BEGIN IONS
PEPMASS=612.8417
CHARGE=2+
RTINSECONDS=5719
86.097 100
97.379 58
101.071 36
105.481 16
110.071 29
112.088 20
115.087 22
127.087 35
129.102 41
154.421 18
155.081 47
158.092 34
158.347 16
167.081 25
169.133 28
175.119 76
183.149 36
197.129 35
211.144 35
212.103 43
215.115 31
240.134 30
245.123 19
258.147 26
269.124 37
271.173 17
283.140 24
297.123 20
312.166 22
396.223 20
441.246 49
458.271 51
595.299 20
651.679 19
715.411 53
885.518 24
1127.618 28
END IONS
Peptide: PGGGAGIGSIPVSR
Confidence in the match: 99%
Other candidates: none in contention
Theoretical neutral mass: 1223.6622 Da; Precursor mass error: +5.4 ppm; Explained intensity: 65%; Backbone bonds with an ion: 8 of 13; Source protein: Cilia- and flagella-associated protein 69 ARM repeats domain-containing protein (CHLRE_03g168200v5, A0A2K3DWV9); Protein positions: 364-377; Peptide ends: one end was not made by the enzyme
Peak assignments:
immonium L/I	86.097
y1	175.119
y7	715.411
y4	458.271
y4-NH3	441.246
b2	155.081
b3	212.103
b4	269.124
IP-CO internal	183.149
IP internal	211.144
PV internal	197.129
a2	127.087
y1-NH3	158.092
IGS-H2O internal	240.134
y13	1127.618
PV-CO internal	169.133
IGS internal	258.147
y9	885.518
immonium R-NH3	112.088
y2-NH3	245.123

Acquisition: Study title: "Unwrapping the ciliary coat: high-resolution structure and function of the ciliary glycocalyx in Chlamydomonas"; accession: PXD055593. Species: Chlamydomonas reinhardtii. The digest was prepared with trypsin. MS/MS on Q Exactive HF, fragmentation by HCD.